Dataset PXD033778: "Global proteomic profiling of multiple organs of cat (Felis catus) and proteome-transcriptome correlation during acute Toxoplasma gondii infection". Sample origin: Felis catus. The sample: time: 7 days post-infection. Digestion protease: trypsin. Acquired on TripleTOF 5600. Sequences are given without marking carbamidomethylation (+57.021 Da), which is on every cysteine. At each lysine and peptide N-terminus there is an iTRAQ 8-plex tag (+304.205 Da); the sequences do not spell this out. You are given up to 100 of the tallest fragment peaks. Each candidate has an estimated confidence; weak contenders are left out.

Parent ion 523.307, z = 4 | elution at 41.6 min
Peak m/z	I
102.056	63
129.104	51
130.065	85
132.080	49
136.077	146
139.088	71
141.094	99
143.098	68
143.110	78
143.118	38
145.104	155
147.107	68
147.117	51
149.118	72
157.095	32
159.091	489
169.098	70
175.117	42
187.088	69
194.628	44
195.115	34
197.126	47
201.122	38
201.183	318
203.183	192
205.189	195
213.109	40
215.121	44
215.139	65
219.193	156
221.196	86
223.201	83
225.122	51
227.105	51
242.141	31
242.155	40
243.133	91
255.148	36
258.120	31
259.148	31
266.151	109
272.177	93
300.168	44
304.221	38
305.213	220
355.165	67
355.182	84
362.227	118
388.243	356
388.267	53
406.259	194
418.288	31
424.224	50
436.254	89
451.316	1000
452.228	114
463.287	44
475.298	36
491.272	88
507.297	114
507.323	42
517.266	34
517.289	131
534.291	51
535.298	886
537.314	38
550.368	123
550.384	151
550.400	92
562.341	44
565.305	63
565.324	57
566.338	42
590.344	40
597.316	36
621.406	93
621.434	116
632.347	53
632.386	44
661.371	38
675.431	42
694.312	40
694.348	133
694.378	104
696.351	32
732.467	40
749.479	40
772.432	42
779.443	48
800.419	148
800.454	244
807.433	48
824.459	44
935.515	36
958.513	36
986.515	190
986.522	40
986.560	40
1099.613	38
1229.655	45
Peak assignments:
  451.32 y1 +K
  550.38 y2 +V
  621.43 y3 +A
  749.48 y4 +Q
  406.26 b1 +T
  535.30 b2 +E
  632.35 b3 +P
  800.45 b5 +PA
  986.52 b6 +W
  1099.61 b7 +L
  732.47 y4-NH3
  517.29 b2-H2O
  266.15 int. PPA
  452.23 int. PPAW
  102.06 immonium E
  159.09 immonium W
  305.21 whole tag
Candidate peptides:
#1 TEPPAWLELQAVK	confident
PTMs: only the fixed ones
Chemical formula: C83[13C]14H156N22[15N]2O26
Bond coverage: 10 of 12
From protein: Myosin VIIB (MYO7B, A0ABI7YG53)
Residues: 1180-1192
Protein's organism: Felis catus
Neutral mass: 2089.199 Da